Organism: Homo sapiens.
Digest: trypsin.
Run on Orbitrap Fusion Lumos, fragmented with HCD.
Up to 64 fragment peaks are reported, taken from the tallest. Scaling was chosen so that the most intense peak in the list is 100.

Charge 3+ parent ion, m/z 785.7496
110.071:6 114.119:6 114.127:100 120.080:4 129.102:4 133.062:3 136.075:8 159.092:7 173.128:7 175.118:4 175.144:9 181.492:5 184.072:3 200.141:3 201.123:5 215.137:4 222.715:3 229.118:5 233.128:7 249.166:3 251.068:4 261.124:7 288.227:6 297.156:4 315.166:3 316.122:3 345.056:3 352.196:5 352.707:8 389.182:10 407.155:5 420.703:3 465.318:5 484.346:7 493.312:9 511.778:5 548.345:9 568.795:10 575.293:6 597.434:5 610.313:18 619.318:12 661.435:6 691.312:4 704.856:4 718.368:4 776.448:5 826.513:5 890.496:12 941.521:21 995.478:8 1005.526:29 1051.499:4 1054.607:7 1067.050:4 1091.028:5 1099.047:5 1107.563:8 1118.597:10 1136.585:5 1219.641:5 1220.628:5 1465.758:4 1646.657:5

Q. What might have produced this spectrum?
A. (+28.03)-IITHPNFNGNTLDNDIM(+15.99)LIK(+28.03)
Match probability: 90%

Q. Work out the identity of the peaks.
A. 110.071 Imm-H, 114.127 a1, 120.080 Imm-F, 175.144 y1, 201.123 int(LD-CO), 215.137 int(IT), 229.118 int(LD), 261.124 int(IM(+15.99)), 288.227 y2, 352.196 int(ITH), 352.707 b6²⁺, 465.318 a4, 484.346 y4-CH4SO, 493.312 b4, 511.778 b9²⁺, 548.345 y4, 568.795 b10²⁺, 597.434 y5-CH4SO, 610.313 b11-H2O²⁺, 619.318 b11²⁺, 661.435 y5, 776.448 y6, 890.496 y7, 1005.526 y8, 1054.607 y9-CH4SO, 1099.047 y19-NH3²⁺, 1107.563 y19²⁺, 1118.597 y9, 1136.585 b10